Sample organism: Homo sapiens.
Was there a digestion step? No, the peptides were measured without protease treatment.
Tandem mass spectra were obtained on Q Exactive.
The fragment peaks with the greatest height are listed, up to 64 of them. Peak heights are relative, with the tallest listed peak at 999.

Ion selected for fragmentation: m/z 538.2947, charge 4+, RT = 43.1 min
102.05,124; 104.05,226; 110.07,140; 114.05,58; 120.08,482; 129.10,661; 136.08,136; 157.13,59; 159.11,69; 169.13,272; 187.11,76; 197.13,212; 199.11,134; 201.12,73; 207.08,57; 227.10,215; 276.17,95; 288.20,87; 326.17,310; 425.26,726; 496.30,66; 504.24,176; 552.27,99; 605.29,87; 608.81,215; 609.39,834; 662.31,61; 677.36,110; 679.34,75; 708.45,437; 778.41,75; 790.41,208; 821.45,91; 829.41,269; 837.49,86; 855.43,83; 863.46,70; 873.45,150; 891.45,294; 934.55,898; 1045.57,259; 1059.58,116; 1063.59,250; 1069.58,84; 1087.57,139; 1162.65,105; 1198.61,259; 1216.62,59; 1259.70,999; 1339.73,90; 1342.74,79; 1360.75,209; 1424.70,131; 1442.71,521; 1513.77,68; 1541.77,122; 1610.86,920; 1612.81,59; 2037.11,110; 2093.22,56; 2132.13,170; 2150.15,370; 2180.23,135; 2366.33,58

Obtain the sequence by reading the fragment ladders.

Neutral precursor mass: 2149.150 Da, from m/z 538.2947 at charge 4+.

y-ion ladder, read starting at the C-terminus, from H2O plus a proton (19.018):
y2 288.20: +269.18 = a gap (could be L/I + R, in either order)
y3 425.26: +137.06 = H
y5 609.39: +184.13 = a gap (could be A + L/I, in either order)
y6 708.45: +99.06 = V
y7 837.49: +129.04 = E
y8 934.55: +97.06 = P
y9 1063.59: +129.04 = E
y10 1162.65: +99.06 = V
y11 1259.70: +97.05 = P
y12 1360.75: +101.05 = T
y(n) 2037.11: +676.36 = a gap that this step does not resolve
MH+ exceeds the last y ion by 113.05, corresponding to A with the terminal +42.01

b ladder, read from the N-terminal end, beginning with a proton (1.007):
b1 114.05: +113.04 = A with the terminal +42.01
b(n) 504.24: +390.19 = a gap that this step does not resolve
b(n) 605.29: +101.05 = T
b(n) 662.31: +57.02 = G
b(n) 790.41: +128.10 = K
b(n) 891.45: +101.04 = T
b(n) 1087.57: +196.12 = a gap (could be P + V, in either order)
b(n) 1216.62: +129.05 = E
b(n) 1442.71: +226.09 = a gap (could be E + P, in either order)
b(n) 1541.77: +99.06 = V
b(n) 1612.81: +71.04 = A

The complement of y 425.26 lies 113.09 from b 1612.81: L/I

That gives [Acetyl]-A[390.19 Da]TGKTPVEPEVALH[269.18 Da]; these steps do not settle the rest. Leu and Ile weigh the same, so both are written L.

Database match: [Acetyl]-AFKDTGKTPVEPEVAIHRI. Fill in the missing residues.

The gap of 390.19 is FKD, calculated 390.190.
The gap of 269.18 is RI, calculated 269.185.
The whole peptide comes to 2149.153 Da, against 2149.150 measured.

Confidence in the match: almost certain, 99%
Peak labels: imm(E) at 102.05, imm(H) at 110.07, b1 at 114.05, imm(F) at 120.08, int. PV-CO at 169.13, int. PV at 197.13, int. TP at 199.11, int. EP at 227.10, int. FK at 276.17, y2 at 288.20, int. PVE at 326.17, y3 at 425.26, b4 at 504.24, b5 at 605.29, b11^2+ at 608.81, y5 at 609.39, b6 at 662.31, y6 at 708.45, b7 at 790.41, y7 at 837.49, b16^2+ at 863.46, b8-H2O at 873.45, b8 at 891.45, y8 at 934.55, y9-H2O at 1045.57, a10 at 1059.58, y9 at 1063.59, b10-H2O at 1069.58, b10 at 1087.57, y10 at 1162.65, b11-H2O at 1198.61, b11 at 1216.62, y11 at 1259.70, y12-H2O at 1342.74, y12 at 1360.75, b13-H2O at 1424.70, b13 at 1442.71, b14 at 1541.77, b15 at 1612.81, y18 at 2037.11, prec at 2150.15